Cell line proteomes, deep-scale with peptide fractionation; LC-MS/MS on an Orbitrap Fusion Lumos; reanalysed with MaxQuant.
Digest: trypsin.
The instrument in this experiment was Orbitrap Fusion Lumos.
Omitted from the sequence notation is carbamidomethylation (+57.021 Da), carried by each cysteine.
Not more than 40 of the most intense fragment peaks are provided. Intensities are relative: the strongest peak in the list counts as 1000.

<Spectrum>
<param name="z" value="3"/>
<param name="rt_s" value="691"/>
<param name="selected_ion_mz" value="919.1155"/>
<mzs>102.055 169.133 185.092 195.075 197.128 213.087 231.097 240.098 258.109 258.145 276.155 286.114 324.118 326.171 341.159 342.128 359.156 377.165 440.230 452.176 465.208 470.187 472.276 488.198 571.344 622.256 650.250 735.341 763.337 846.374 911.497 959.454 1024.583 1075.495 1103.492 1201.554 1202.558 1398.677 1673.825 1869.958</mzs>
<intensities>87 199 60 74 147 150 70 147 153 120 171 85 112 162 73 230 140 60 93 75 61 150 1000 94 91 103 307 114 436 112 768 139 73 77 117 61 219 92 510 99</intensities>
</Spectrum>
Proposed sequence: ETEQINGNPVPDENGHIPGWVPVEK, fairly high
Modified residues: none; Elemental formula: C121H183N33O41; Intensity explained: 73%; Bond coverage: 9 of 24; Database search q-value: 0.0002; Residues whose order the peaks leave open: E1-T2, E3-Q4, I5-N8, P9-V10, P11-H16, P18-W20, P22-V23, E24-K25
Ion assignments:
mz,ion
102.055,a1
169.133,internal-PV-CO
197.128,internal-PV
213.087,b2-H2O
231.097,b2
240.098,internal-EQ-H2O
258.109,internal-EQ
258.145,y2-H2O
276.155,y2
286.114,internal-NGN
326.171,internal-PVE
341.159,internal-PGW
342.128,b3-H2O
359.156,internal-TEQ
440.230,internal-PGWV
470.187,b4-H2O
472.276,y4
488.198,b4
571.344,y5
650.250,internal-PDENGH
911.497,y8
1024.583,y9
1673.825,y15
1869.958,y17